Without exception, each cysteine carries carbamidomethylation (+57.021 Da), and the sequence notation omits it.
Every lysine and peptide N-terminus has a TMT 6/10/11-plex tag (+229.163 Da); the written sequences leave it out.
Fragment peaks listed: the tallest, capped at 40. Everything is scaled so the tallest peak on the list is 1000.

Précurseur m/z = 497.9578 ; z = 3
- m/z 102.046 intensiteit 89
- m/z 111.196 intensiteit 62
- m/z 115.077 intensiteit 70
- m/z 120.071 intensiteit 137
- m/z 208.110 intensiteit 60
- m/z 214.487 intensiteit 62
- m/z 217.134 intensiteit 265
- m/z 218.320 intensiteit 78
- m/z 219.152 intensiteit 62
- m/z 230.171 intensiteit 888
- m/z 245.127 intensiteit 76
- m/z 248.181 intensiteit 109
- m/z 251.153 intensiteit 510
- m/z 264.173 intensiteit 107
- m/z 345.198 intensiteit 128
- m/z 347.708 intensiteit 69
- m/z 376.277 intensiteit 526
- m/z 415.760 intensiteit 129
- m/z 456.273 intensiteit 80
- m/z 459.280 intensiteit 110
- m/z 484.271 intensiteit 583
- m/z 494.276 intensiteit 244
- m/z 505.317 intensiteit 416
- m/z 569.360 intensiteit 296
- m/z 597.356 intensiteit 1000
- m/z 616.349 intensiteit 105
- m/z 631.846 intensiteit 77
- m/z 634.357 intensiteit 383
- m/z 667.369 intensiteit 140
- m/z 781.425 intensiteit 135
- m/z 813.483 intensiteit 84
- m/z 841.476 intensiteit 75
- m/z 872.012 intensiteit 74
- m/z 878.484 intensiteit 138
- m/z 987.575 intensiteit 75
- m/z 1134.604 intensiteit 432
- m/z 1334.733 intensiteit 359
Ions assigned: y1 376.277, y2 505.317, y3 634.357, y4 781.425, y5 878.484, b1 345.198, b2^2 251.153, b6^2 494.276, y3-H2O 616.349, b2-NH3 484.271, b3-NH3 597.356, b4-NH3^2 347.708, b5-NH3 841.476, internal PF-CO 217.134, internal PF 245.127, whole tag 230.171
Ranked matches:
1) DRLPFEEK, probability 99%
PTMs: only the fixed ones | Formula: C62[13C]8H112N14[15N]2O19 | Precursor error: +1.1 ppm | Share of listed intensity explained: 67% | Source protein: Supervillin (SVIL, O95425) | Residues: 1033-1040 | Neutral mass: 1490.852 Da | Order not fixed by the main ion series: none

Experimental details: Biological source: Homo sapiens. Sample details: material: secretome (cell culture supernatant). The proteins were cleaved with trypsin. For these measurements the instrument was Q Exactive.